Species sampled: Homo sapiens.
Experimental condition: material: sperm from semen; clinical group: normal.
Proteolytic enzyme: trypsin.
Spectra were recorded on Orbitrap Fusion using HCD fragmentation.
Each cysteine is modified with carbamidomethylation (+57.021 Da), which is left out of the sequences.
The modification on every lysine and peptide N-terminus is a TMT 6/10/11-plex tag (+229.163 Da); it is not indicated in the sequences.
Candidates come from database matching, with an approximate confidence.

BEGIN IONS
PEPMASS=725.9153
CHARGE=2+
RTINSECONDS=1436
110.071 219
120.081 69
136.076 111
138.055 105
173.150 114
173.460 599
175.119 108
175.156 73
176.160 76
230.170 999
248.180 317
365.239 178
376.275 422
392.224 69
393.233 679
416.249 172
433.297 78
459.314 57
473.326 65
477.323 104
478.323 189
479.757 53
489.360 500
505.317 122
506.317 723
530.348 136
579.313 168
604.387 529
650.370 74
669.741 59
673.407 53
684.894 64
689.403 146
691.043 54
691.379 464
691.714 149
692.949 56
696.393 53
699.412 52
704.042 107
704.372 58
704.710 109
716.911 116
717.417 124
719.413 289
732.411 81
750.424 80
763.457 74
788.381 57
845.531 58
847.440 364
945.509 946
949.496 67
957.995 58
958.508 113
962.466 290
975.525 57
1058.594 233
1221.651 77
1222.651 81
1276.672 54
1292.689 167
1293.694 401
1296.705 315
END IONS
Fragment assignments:
376.275	y1
489.360	y2
604.387	y3
719.413	y4
945.509	y6
1058.594	y7
393.233	b1
506.317	b2
732.411	b4
847.440	b5
962.466	b6
365.239	a1
478.323	a2
716.911	prec-H2O(2+)
136.076	immonium Y
230.170	intact tag
717.417	prec-H2O(2+) 13C
Top hit: YLPEN(+0.98)DLK
Assignment confidence: 0.99
Molecular formula: C61[13C]8H109N11[15N]2O20
Monoisotopic mass: 1449.8121 Da
Cleavages seen: 6 of 7
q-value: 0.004
Neutral mass: 1449.816 Da